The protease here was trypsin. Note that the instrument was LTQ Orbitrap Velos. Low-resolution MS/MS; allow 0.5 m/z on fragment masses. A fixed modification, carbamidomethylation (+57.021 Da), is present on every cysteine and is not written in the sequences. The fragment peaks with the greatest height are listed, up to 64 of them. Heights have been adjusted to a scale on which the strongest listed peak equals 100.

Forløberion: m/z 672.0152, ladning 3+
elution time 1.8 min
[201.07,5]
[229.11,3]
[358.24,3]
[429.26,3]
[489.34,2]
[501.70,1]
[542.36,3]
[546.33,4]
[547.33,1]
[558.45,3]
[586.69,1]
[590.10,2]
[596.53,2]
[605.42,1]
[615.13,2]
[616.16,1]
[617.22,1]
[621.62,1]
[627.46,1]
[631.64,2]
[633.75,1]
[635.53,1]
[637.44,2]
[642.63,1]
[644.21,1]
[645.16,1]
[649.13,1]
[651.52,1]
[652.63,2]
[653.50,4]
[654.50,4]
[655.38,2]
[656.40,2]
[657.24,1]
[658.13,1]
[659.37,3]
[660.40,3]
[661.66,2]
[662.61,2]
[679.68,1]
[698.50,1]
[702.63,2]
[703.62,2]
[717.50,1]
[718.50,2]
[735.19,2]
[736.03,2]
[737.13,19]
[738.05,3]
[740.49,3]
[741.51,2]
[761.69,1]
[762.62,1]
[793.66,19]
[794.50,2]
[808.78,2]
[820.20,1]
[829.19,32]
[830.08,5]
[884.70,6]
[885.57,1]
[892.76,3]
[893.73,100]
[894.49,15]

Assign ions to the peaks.
b2 = 229.11; b3 = 358.24; b4 = 429.26; b5 = 542.36; y10^2 = 558.45; y13^2 = 737.13; y14^2 = 793.66; y15^2 = 829.19; y16^2 = 893.73

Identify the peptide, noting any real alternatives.
- DIEALDELLATLSDDKPR (prob. 99%)

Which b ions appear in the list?
b2, b3, b4 and b5.

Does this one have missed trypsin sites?
None present.

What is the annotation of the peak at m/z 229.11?
The ion observed at m/z 229.11 is b2. It represents the first 2 residues (DI), charge 1+.

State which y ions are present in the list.
y10, y13, y14, y15 and y16.